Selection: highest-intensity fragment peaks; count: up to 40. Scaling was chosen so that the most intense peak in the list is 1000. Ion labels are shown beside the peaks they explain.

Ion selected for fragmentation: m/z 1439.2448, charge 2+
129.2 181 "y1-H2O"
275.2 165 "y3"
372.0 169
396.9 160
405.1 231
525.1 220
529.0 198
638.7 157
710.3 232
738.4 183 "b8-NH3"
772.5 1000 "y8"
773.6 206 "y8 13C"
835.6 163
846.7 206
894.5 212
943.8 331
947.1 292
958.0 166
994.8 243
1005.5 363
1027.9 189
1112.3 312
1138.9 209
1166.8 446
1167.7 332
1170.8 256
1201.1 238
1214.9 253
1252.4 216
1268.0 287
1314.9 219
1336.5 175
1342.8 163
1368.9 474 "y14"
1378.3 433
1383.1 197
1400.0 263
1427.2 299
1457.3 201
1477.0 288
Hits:
1. VNGQAITAADLAIAAEDPALSLPGVDEGAK (60%)
2. another sequence or form (40%)

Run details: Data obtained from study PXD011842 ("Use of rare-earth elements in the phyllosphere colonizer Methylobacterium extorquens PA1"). The material is from Methylorubrum extorquens PA1. Recorded for this sample: strain: PA1; material: bacterial cells; setting: in planta (Arabidopsis thaliana phyllosphere). Enzyme used for proteolysis: trypsin. Spectra were recorded on Orbitrap Fusion using HCD fragmentation. Fragment tolerance: 0.5 m/z.